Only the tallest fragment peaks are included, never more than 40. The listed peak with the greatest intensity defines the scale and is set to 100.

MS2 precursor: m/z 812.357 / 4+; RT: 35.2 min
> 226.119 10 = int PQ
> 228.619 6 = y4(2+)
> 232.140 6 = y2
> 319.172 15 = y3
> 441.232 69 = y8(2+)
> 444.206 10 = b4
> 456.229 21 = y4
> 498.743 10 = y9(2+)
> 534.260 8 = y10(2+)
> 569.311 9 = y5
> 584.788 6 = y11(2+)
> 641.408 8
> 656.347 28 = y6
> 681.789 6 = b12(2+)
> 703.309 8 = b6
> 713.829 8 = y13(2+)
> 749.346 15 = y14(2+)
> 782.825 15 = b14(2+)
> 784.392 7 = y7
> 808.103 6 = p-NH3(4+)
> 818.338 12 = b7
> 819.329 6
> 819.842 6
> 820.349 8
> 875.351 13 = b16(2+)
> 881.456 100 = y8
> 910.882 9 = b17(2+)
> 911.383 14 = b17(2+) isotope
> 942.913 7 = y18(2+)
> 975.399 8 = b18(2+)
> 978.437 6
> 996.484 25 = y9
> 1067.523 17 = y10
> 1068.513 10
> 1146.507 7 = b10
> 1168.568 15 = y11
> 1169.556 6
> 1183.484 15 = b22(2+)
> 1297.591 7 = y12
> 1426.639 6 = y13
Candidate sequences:
- DAKEMQDKAESESDGQAEETADPQSLHSGR	high
Calculated mass: 3245.4015 Da | Bonds covered: 19 of 29 | From protein: Eukaryotic translation initiation factor 4 gamma 3 (Eif4g3, Q80XI3) | Location: 460-489 | Taxon: Mus musculus

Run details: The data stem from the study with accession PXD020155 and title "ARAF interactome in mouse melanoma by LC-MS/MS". The sample was prepared from Mus musculus. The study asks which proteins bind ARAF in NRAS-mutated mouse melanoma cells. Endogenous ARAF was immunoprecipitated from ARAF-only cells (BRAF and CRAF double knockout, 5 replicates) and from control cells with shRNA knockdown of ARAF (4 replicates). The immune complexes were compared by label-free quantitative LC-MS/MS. Recorded for this sample: strain: NRAS-mutated mouse melanoma cells; material: cultured melanoma cells; medium: HAM F-12 with 10% fetal bovine serum; extract: anti-ARAF immunoprecipitation, on-bead tryptic digest. Digestion was done with trypsin. Fragmentation: HCD; instrument: Q Exactive HF-X.